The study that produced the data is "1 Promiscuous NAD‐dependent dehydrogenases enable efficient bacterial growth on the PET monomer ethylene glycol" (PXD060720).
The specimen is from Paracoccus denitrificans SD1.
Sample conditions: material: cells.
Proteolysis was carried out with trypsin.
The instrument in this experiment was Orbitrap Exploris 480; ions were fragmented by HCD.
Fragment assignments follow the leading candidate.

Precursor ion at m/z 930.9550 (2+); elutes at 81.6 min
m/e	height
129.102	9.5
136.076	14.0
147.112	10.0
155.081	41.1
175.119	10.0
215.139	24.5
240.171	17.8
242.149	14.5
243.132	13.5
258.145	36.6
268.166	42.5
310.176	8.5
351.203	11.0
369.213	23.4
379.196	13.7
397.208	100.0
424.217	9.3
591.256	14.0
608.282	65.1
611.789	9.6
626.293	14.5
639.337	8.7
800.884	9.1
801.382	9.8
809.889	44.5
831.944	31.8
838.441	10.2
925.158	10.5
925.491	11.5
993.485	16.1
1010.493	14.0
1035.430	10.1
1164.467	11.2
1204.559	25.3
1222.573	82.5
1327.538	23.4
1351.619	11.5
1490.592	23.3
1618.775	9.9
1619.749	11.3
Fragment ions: {"y1": 147.112, "y2": 310.176, "y3": 424.217, "y4": 626.293, "y6": 838.441, "y8": 1010.493, "y10": 1222.573, "y10²⁺": 611.789, "y11": 1351.619, "y14": 1618.775, "y14²⁺": 809.889, "b2": 243.132, "b4": 397.208, "b6": 639.337, "y1-H2O": 129.102, "y4-H2O": 608.282, "y10-H2O": 1204.559, "y14-H2O²⁺": 800.884, "y14-NH3²⁺": 801.382, "b4-H2O": 379.196, "a2": 215.139, "a4": 369.213, "internal-PG": 155.081, "internal-LPG": 268.166, "immonium Y": 136.076}
Shortlist: {"ELPGLEPDGDLVW(ox)NYK": "strong"}
Modifications: oxidation on W13
Molecular formula: C85H125N19O28
Theoretical neutral mass: 1859.8941 Da
Precursor mass error: +0.7 ppm
Cleavages seen: 10 of 15
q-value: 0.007
Taxon: Paracoccus denitrificans